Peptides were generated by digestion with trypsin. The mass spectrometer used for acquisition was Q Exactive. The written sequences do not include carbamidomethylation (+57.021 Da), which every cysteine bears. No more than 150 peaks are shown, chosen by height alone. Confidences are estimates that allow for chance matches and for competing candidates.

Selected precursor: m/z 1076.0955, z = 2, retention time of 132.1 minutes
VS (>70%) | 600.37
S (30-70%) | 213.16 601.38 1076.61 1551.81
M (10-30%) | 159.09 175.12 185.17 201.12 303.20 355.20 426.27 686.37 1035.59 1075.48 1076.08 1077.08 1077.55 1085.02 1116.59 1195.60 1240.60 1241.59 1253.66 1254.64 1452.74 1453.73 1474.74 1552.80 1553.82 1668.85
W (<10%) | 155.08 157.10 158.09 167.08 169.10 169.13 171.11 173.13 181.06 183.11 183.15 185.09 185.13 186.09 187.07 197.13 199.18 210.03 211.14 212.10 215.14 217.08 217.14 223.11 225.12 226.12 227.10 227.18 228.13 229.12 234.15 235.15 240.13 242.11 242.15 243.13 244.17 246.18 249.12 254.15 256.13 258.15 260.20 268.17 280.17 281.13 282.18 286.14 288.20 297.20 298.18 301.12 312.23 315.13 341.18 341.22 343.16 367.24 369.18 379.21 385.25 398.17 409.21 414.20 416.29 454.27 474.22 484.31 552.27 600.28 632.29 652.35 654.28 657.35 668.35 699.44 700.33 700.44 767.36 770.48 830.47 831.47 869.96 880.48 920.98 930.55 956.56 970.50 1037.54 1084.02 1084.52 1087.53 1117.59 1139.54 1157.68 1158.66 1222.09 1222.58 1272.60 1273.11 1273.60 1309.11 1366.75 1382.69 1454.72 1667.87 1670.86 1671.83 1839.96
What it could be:
* VLVTASDVLHCWAVPSLGVK	99%
PTMs: only the fixed ones
Calculated mass: 2150.1558 Da
Precursor error: +9.6 ppm
Explained intensity: 43%
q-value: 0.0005
Measured neutral mass: 2150.176 Da
Stretches of unproven order: V1-L2, S6-D7, P15-S16, V19-K20
Identified fragments: 157.10 int GV; 159.09 immonium W; 167.08 int PS-H2O; 169.13 int VP-CO; 171.11 int AV; 173.13 int VT-CO; 183.11 int VT-H2O; 185.09 int PS; 185.17 a2; 197.13 int VP; 201.12 int VT; 213.16 b2; 240.13 int SLG-H2O; 246.18 y2; 258.15 int SLG; 268.17 int AVP; 280.17 int PSL-H2O; 298.18 int PSL; 303.20 y3; 312.23 b3; 355.20 int AVPS; 385.25 int LVTA; 416.29 y4; 454.27 int PSLGV; 484.31 b5; 600.37 y6; 601.38 y6+i; 668.35 b7-H2O; 686.37 b7; 699.44 y7; 700.44 y7+i; 770.48 y8; 869.96 y16^2; 956.56 y9; 1035.59 b10; 1116.59 y10; 1117.59 y10+i; 1195.60 b11; 1253.66 y11; 1366.75 y12; 1452.74 b13; 1551.81 b14; 1667.87 y15; 1839.96 y17